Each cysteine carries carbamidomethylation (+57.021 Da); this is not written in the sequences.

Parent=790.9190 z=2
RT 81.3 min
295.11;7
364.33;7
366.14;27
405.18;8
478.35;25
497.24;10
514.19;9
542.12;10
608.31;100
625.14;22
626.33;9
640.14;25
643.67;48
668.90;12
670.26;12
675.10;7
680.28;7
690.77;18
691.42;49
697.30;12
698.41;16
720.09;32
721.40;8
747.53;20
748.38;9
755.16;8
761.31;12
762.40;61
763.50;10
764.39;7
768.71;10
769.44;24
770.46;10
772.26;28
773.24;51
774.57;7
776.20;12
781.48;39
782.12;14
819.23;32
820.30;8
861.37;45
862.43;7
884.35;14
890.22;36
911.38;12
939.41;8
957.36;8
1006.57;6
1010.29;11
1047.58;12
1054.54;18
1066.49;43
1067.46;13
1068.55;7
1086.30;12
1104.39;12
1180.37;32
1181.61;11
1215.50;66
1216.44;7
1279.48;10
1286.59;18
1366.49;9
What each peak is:
- y6, 691.42
- y7 +A, 762.40
- y8 +V, 861.37
- y9 +W, 1047.58
- y11 +PA, 1215.50
- y11 2+, 608.31
- y12 +A, 1286.59
- y12 2+, 643.67
- b2 +MY, 295.11
- b3 +A, 366.14
- b6 +PAW, 720.09
- b7 +V, 819.23
- b8 +A, 890.22
- prec-H2O 2+, 781.48
- y7 iso1, 763.50
- b7 iso1, 820.30
- y8 iso1, 862.43
- y11 iso1, 1216.44
Ranked matches:
1) MYAPAWVAPEALQK(+6.02) (very likely, 90%)
PTMs: a heavy SILAC label on K14; Formula: C68[13C]6H111N17O19S; Monoisotopic mass: 1579.8164 Da; Precursor error: +4.4 ppm; Share of listed intensity explained: 48%; Bond coverage: 6 of 13; Organism: Mus musculus

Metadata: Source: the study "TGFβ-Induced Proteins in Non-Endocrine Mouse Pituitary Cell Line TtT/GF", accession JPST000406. In terms of species, the sample is from Mus musculus. Sample conditions: strain: TtT/GF; material: cultured cells; silac mix: vehicle (light) and SB431542 TGFβ receptor I inhibitor (heavy); fraction: fraction 9. Enzymatic digestion was performed using trypsin. The experiment used LTQ Orbitrap as its mass spectrometer. The fragment scans are low resolution (about ±0.5 m/z).